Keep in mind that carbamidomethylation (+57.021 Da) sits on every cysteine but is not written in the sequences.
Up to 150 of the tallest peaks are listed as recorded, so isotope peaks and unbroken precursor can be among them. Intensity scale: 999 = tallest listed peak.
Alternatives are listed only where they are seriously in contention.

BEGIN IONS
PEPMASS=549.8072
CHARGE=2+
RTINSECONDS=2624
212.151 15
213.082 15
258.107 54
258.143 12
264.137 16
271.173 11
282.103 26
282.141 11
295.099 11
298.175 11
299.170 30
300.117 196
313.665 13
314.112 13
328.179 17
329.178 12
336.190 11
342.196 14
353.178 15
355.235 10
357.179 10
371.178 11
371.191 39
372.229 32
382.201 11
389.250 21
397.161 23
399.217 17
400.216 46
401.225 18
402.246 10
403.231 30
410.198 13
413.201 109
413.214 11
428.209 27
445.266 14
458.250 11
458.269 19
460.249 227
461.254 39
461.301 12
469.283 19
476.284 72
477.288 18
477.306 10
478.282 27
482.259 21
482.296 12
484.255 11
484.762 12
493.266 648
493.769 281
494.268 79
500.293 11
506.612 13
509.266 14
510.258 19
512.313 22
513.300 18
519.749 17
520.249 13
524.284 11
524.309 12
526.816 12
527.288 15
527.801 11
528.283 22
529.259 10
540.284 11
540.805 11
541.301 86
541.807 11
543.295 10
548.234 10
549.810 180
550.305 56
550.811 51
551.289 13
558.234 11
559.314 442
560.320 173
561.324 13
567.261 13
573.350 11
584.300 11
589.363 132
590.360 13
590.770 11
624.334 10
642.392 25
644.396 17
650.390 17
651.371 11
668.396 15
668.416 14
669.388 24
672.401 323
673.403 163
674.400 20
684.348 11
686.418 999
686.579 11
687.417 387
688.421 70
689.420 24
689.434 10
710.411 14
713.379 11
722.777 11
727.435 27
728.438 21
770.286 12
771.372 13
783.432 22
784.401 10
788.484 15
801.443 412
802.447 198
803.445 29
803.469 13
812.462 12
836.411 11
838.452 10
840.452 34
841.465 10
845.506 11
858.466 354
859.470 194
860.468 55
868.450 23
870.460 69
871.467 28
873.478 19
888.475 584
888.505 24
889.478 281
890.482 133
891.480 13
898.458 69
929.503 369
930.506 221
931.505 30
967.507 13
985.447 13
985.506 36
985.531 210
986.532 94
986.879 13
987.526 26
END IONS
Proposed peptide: LPSDPISTLR
Est. probability: 0.99
Formula: C48H83N13O16
Mass error: -7.5 ppm
Matched intensity: 56%
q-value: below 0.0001
Source protein: Sucrase-isomaltase, intestinal (SI, P14410)
Protein's organism: Homo sapiens
Measured neutral mass: 1097.600 Da
What each peak is: 389.250 -> y3, 476.284 -> y4, 589.363 -> y5, 686.418 -> y6, 801.443 -> y7, 401.225 -> y7++, 888.475 -> y8, 985.531 -> y9, 493.266 -> y9++, 298.175 -> b3, 413.201 -> b4, 510.258 -> b5, 271.173 -> y2-NH3, 458.269 -> y4-H2O, 669.388 -> y6-NH3, 783.432 -> y7-H2O, 870.460 -> y8-H2O, 967.507 -> y9-H2O, 484.255 -> y9-H2O++, 482.259 -> a5, 540.805 -> parent-H2O++, 541.301 -> parent-NH3++, 549.810 -> parent++, 300.117 -> int. PSD, 477.288 -> y4 M+1, 493.769 -> y9++ M+1, 494.268 -> y9++ M+2, 541.807 -> parent-NH3++ M+1, 687.417 -> y6 M+1, 688.421 -> y6 M+2, 689.420 -> y6 M+3, 802.447 -> y7 M+1, 803.445 -> y7 M+2, 871.467 -> y8-H2O M+1, 889.478 -> y8 M+1, 890.482 -> y8 M+2, 891.480 -> y8 M+3, 986.532 -> y9 M+1
Likely interfering peptide: GLAGEIVGEVR (2+, m/z 550.31): 299.170 -> b4, 403.231 -> y3, 460.249 -> y4, 559.314 -> y5, 672.401 -> y6, 858.466 -> y8, 929.503 -> y9

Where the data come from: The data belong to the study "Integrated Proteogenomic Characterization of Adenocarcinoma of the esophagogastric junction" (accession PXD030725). Origin (species): Homo sapiens. The digesting enzyme was trypsin. Data acquired on autoflex.